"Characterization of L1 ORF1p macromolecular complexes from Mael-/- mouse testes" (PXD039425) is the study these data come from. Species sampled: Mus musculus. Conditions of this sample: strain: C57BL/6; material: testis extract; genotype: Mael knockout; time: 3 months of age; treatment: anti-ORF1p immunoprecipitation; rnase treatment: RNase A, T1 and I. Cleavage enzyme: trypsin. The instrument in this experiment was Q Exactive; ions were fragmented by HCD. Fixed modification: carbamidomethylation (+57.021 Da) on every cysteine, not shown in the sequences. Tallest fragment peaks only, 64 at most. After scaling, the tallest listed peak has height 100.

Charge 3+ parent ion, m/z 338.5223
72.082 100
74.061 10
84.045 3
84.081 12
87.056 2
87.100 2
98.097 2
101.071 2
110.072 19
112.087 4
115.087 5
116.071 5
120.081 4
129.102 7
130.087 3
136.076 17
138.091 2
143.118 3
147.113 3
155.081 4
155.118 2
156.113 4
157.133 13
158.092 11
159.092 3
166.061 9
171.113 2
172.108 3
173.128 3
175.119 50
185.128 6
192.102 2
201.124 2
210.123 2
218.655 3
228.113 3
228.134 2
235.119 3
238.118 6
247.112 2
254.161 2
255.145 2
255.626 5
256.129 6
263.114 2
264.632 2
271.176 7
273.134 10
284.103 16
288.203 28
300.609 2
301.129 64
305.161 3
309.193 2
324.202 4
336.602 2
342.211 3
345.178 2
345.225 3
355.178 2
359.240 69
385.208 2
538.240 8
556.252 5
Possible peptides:
#1 YHPGTVALR, firm
Modifications: none | Mass error: -0.3 ppm | Cleavages seen: 5 of 8 | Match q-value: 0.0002 | From protein: Histone H3 (H3f4, A0A8I4SYN6) | Protein positions: 42-50 | Organism: Mus musculus | Precursor neutral mass: 1012.545 Da | Stretches of unproven order: Y1-H2, P3-T5
Peaks accounted for: 175.119: y1, 288.203: y2, 359.240: y3, 301.129: b2, 556.252: b5, 158.092: y1-NH3, 271.176: y2-NH3, 342.211: y3-NH3, 538.240: b5-H2O, 273.134: a2, 143.118: int(VA-CO), 155.081: int(PG), 157.133: int(AL-CO), 171.113: int(VA), 173.128: int(TV-CO), 185.128: int(AL), 201.124: int(TV), 235.119: int(HP), 238.118: int(PGT-H2O), 256.129: int(PGT), 72.082: immonium V, 74.061: immonium T, 110.072: immonium H, 112.087: immonium R-NH3, 136.076: immonium Y